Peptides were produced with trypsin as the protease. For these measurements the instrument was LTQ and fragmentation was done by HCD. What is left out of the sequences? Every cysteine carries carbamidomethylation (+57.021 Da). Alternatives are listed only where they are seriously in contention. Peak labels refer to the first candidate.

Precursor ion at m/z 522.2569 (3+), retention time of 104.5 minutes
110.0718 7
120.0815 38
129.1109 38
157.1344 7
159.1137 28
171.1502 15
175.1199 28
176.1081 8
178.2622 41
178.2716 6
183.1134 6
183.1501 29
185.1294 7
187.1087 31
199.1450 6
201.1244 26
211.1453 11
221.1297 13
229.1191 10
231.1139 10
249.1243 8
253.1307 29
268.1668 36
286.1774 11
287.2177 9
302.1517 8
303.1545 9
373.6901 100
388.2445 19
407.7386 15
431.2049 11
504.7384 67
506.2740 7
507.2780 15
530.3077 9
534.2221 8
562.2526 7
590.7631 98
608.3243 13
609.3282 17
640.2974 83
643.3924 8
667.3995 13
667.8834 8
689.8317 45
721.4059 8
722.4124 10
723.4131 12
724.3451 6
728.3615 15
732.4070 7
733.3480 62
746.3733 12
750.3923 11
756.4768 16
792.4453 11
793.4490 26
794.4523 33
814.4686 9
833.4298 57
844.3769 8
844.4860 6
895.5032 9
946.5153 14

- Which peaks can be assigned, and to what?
  175.1199 → y1
388.2445 → y3
746.3733 → y6
373.6901 → y6²⁺
431.2049 → y7²⁺
504.7384 → y8²⁺
562.2526 → y9²⁺
590.7631 → y10²⁺
640.2974 → y11²⁺
689.8317 → y12²⁺
733.3480 → y13²⁺
187.1087 → b2
286.1774 → b3
728.3615 → y6-H2O
844.3769 → y7-NH3
724.3451 → y13-H2O²⁺
268.1668 → b3-H2O
159.1137 → a2
171.1502 → VV-CO internal
199.1450 → VV internal
120.0815 → immonium F

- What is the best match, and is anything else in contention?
  VSVVGDFN(deam)GWDGRR (99%)

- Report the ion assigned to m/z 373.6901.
  The m/z 373.6901 peak is y6²⁺, meaning the last 6 residues (GWDGRR), charge 2+.

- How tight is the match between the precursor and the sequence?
  Theoretical m/z 522.2549; mass error +3.7 ppm.